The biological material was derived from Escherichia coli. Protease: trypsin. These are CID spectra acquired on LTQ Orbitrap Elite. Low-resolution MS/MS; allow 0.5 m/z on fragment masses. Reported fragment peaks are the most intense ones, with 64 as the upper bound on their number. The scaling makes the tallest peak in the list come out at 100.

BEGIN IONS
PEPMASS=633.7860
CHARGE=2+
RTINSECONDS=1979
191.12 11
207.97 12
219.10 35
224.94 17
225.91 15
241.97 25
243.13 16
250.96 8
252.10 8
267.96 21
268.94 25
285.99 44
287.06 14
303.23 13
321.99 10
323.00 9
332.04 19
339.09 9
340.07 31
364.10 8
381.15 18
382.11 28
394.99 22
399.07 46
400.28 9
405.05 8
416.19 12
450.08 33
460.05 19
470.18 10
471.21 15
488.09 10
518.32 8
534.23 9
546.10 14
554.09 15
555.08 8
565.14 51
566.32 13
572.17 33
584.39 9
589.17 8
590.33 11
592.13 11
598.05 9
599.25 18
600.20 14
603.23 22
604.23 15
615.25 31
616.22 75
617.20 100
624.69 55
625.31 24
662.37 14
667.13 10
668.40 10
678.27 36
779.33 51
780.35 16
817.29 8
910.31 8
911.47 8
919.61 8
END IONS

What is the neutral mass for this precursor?
Taking the proton mass 1.00728 off the m/z and then multiplying by 2 gives 1265.557 Da.

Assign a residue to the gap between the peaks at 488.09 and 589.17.
The two peaks differ by 101.08; this matches threonine (T), residue mass 101.05.

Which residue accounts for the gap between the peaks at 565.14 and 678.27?
The gap comes to 113.13. The residue that fits is leucine or isoleucine (L/I), residue mass 113.08.

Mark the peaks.
b2-H2O (224.94); y2 (321.99); b3-H2O (339.09); b3-NH3 or y5(2+) (340.07); y3 (450.08); a4 (460.05); b4-H2O (470.18); b4-NH3 (471.21); b4 (488.09); y4 (565.14); y4 isotope (566.32); b5 (589.17); prec-H2O(2+) (624.69); y5 (678.27); y6 (779.33); y6 isotope (780.35); b7 (817.29); y7 (910.31)

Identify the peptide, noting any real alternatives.
QNNMTLDQM(+15.99)R
How sure: almost certain, 99%

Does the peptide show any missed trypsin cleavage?
The peptide contains none.

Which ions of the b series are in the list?
b4, b5 and b7.